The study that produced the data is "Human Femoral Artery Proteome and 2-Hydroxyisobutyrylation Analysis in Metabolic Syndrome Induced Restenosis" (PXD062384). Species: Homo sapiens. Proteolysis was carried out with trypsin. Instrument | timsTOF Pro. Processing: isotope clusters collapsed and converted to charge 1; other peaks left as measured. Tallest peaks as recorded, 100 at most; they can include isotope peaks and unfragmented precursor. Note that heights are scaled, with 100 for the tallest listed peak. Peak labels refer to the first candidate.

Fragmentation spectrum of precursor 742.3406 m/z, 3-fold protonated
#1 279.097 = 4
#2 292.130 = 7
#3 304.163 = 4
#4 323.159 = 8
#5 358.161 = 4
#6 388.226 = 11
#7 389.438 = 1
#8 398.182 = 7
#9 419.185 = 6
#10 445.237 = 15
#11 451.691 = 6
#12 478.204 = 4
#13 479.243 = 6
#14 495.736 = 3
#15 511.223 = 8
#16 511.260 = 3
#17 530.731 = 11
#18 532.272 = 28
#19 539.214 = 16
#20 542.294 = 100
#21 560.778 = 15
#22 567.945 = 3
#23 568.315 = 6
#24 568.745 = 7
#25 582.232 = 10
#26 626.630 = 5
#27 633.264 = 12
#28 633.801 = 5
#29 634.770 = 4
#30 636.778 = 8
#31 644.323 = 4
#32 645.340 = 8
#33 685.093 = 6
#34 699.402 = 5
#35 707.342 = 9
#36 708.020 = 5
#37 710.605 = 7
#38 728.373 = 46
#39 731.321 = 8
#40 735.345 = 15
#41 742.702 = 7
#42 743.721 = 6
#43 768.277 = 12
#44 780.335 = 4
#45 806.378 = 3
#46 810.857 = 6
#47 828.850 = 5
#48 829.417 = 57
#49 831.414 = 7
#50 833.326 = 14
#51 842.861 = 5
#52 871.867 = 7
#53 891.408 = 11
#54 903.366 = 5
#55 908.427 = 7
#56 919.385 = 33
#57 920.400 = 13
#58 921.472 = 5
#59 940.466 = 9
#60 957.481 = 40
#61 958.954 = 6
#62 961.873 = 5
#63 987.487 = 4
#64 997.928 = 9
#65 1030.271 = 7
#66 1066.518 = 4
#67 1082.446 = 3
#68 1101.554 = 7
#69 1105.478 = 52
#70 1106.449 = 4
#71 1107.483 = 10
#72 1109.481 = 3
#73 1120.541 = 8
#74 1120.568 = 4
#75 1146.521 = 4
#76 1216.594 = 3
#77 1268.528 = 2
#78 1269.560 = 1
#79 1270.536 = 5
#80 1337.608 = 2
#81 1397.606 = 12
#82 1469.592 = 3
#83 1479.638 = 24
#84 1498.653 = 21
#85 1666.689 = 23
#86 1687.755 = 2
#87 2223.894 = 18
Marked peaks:
| m/z | ion |
|---|---|
| 542.294 | y6 |
| 829.417 | y8 |
| 1105.478 | b10 |
| 728.373 | y7 |
| 957.481 | y9 |
| 919.385 | b9 |
| 1479.638 | b13-H2O |
| 1666.689 | b14-NH3 |
| 539.214 | b5 |
| 445.237 | y5 |
| 560.778 | y10++ |
| 388.226 | y4 |
| 940.466 | y9-NH3 |
| 511.223 | a5 |
| 1120.541 | y10 |
| 292.130 | int(YQ) |
| 451.691 | b9-NH3++ |
| 479.243 | y9++ |
| 634.770 | b11++ |
| 478.204 | int(QHPD) |
| 1268.528 | b11 |
Proposed peptide: DASQHPDPAWYQTWPGPGSK
How sure: highly likely
Other possibilities: -
PTMs: none
Elemental formula: C101H137N27O31
Precursor mass error: +1.2 ppm
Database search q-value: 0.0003
Neutral mass: 2224.000 Da